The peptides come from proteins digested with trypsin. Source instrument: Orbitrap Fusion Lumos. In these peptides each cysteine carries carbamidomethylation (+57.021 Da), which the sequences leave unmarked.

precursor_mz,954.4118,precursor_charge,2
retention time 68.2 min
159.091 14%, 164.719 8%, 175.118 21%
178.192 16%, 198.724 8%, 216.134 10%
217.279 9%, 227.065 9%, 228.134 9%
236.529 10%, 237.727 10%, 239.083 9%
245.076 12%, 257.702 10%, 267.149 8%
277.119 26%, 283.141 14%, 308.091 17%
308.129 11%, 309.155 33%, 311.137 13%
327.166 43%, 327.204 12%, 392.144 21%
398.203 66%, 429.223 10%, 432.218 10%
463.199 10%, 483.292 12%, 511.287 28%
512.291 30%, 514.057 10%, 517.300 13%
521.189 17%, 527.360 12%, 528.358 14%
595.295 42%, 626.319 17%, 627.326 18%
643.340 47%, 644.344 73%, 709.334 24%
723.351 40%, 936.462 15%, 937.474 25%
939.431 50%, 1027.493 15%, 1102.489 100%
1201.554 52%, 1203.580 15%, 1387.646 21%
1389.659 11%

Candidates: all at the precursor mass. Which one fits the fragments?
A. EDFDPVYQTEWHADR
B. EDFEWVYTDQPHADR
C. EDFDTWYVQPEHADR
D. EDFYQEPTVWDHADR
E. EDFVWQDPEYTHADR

Option B: EDFEWVYTDQPHADR. Matches among the b and y ions: 3 for A, 10 for B, 3 for C, 3 for D and 3 for E.

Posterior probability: 99%
Matched peaks:
W immonium: 159.091
y(1): 175.118
b(2)-18: 227.065
b(2): 245.076
b(3): 392.144
int(FEW): 463.199
b(4): 521.189
y(5): 595.295
y(6): 723.351
y(8): 939.431
y(9): 1102.489
y(10): 1201.554
y(11): 1387.646